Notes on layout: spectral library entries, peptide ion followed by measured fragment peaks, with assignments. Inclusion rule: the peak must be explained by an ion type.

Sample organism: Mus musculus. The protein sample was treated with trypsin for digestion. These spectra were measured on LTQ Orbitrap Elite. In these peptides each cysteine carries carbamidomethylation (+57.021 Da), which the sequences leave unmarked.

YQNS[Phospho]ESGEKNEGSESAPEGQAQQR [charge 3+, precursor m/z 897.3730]
-----
(136.076, 22) [imm(Y)]
(175.119, 4) [y1]
(199.072, 3) [internal ES-H2O]
(199.108, 4) [internal PE-CO]
(217.082, 2) [internal ES]
(227.103, 4) [internal PE]
(244.093, 2) [internal NE]
(275.103, 5) [b2-NH3]
(286.151, 2) [y2-NH3]
(292.129, 13) [b2]
(303.178, 2) [y2]
(406.172, 2) [b3]
(412.184, 3) [internal PEGQ]
(431.236, 5) [y3]
(448.224, 3) [y8-H2O++]
(457.228, 22) [y8++]
(475.194, 2) [b4-H3PO4]
(492.747, 5) [y9++]
(502.274, 7) [y4]
(604.237, 3) [b5-H3PO4]
(630.333, 2) [y5]
(670.330, 2) [y6-NH3]
(687.354, 21) [y6]
(785.348, 2) [y15-H2O++]
(816.397, 12) [y7]
(858.404, 3) [y16++]
(877.334, 3) [b8-H3PO4]
(913.449, 100) [y8]
(984.487, 10) [y9]
(994.947, 5) [y19++]
(1050.468, 2) [y20-H2O++]
(1059.464, 2) [y20++]
(1071.519, 13) [y10]
(1151.001, 9) [y22-H3PO4++]
(1287.596, 2) [y12]
(1344.616, 5) [y13]
(1473.659, 3) [y14]
-----
Match probability: 95%